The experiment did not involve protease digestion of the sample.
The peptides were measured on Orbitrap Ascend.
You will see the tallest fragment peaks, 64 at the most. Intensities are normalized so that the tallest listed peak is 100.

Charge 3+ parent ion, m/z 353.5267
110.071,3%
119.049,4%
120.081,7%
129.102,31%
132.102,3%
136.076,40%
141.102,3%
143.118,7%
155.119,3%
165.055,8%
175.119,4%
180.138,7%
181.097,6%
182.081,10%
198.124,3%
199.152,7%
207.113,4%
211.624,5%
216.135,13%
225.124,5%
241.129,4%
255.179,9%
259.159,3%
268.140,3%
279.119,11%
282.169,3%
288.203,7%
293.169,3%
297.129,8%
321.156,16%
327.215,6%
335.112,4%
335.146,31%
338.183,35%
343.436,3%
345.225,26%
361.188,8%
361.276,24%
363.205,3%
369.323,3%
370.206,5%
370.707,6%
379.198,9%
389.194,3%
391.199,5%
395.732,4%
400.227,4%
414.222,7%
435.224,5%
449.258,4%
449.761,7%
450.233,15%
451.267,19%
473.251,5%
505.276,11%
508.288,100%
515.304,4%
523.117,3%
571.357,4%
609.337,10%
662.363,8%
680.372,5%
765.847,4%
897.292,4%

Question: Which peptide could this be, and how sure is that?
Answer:
  SKYATGIRY, probability 99%

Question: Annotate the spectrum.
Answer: 136.076 -> Y immonium, 181.097 -> b3-H2O^2, 182.081 -> y1, 198.124 -> b2-H2O, 216.135 -> b2, 321.156 -> y2-NH3, 327.215 -> int. GIR, 338.183 -> y2, 361.188 -> b3-H2O, 363.205 -> int. KYA, 379.198 -> b3, 450.233 -> b4, 451.267 -> y3, 508.288 -> y4, 609.337 -> y5, 662.363 -> y6-H2O, 680.372 -> y6

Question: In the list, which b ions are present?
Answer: b2, b3 and b4.